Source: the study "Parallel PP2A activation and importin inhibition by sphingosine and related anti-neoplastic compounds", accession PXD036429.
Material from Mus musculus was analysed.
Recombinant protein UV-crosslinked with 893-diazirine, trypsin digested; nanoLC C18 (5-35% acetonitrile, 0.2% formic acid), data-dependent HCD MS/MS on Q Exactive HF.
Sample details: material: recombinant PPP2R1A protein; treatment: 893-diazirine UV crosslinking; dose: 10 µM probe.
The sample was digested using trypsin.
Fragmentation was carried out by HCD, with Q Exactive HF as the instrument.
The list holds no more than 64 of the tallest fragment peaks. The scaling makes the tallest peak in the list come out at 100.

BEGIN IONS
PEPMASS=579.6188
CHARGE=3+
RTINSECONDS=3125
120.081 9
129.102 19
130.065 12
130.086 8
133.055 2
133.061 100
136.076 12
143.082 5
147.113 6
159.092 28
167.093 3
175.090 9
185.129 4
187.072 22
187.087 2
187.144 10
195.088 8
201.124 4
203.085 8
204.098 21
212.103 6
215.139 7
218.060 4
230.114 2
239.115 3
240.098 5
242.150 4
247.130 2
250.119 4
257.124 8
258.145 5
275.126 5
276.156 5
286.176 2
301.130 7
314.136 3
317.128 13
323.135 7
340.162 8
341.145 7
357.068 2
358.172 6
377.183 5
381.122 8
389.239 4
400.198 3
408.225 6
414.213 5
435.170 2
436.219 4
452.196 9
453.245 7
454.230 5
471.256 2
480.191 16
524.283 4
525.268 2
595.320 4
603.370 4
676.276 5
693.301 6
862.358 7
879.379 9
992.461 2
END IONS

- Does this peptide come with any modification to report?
  The answer is no.

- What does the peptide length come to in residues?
  15 residues in total.

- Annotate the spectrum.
  133.06 y1, 136.08 imm(Y), 143.08 AA internal, 159.09 imm(W), 175.09 a2, 185.13 IA internal, 187.07 y2-NH3, 187.14 TI-CO internal, 203.09 b2, 204.10 y2, 212.10 QT-H2O internal, 215.14 TI internal, 218.06 CN internal, 230.11 QT internal, 242.15 IQ internal, 257.12 y3-H2O, 286.18 TIA internal, 301.13 NW internal, 317.13 b3, 340.16 QQT-H2O internal, 358.17 QQT internal, 377.18 NYV internal, 381.12 CNY internal, 400.20 VNW internal, 414.21 NWI internal, 452.20 a4, 471.26 y5-H2O, 480.19 b4, 676.28 b6-NH3, 693.30 b6, 862.36 b7-NH3, 879.38 b7, 992.46 b8

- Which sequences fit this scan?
  * VCNYVNWIQQTIAAN (0.99)